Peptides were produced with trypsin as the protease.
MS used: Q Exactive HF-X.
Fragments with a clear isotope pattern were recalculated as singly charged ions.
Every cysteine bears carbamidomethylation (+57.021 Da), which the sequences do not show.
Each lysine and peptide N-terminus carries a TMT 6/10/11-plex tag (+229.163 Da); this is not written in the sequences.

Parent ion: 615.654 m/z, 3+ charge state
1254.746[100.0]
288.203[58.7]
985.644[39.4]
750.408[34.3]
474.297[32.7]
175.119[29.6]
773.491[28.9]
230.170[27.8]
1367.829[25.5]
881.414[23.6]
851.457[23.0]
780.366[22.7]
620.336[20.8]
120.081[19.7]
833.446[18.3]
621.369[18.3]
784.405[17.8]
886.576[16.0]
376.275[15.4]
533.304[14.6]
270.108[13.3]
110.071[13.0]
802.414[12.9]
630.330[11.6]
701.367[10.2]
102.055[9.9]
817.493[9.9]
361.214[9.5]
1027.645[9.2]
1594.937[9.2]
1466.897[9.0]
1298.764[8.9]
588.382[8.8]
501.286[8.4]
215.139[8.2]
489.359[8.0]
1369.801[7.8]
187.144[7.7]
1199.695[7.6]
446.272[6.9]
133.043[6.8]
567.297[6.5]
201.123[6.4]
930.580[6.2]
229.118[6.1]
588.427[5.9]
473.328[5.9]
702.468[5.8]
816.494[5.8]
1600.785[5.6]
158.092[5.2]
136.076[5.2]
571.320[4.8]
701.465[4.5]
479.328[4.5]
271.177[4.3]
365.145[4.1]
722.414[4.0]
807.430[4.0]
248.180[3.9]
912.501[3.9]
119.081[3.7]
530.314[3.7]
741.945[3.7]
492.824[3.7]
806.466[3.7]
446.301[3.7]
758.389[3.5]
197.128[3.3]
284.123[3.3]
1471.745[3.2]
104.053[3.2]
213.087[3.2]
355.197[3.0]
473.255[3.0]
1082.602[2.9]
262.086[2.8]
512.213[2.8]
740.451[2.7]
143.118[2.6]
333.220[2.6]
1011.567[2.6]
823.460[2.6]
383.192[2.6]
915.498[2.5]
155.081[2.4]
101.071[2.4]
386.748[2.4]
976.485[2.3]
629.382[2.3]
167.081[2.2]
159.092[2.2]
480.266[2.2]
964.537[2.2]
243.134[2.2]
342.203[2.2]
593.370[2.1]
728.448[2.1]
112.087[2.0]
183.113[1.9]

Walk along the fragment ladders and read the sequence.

Taking the precursor at m/z 615.654 with its charge of 3+, we get a neutral mass of 1843.940 Da.

The y-ion series, read from the C-terminus, with a start of 19.018 (water plus a proton):
y1 175.119: +156.101 = R
y2 288.203: +113.084 = L/I
y4 446.272: +158.069 = a gap that could be A + S, or G + T
y5 533.304: +87.032 = S
y6 620.336: +87.032 = S
y7 780.366: +160.030 = C(+57.02)
y8 881.414: +101.048 = T
Mass difference, last y ion to MH+: 963.53 = a stretch that the mass alone does not identify

Start at 1.007 (a proton) and follow the b series from the N-terminus:
b1 361.214: +360.207 = M with the terminal +229.16
b2 474.297: +113.083 = L/I
b3 621.369: +147.072 = F
b4 750.408: +129.039 = E
b5 851.457: +101.049 = T
b6 964.537: +113.080 = L/I

Result: MLFETLTCSS[158.069]LR, incomplete where a mass is shown. I and L are not distinguished.

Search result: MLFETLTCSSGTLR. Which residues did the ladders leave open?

- GT: calculated 158.069, observed 158.069
The peptide's calculated mass is 1843.937 Da.

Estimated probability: 99%
Marked peaks: 102.055 imm. E, 104.053 imm. M, 112.087 imm. R-NH3, 120.081 imm. F, 133.043 imm. C(cam), 158.092 y1-NH3, 175.119 y1, 230.170 tag ion, 271.177 y2-NH3, 288.203 y2, 361.214 b1, 446.272 y4, 446.301 a2, 474.297 b2, 533.304 y5, 593.370 a3, 620.336 y6, 621.369 b3, 722.414 a4, 750.408 b4, 780.366 y7, 823.460 a5, 833.446 b5-H2O, 851.457 b5, 881.414 y8, 964.537 b6, 976.485 y9-H2O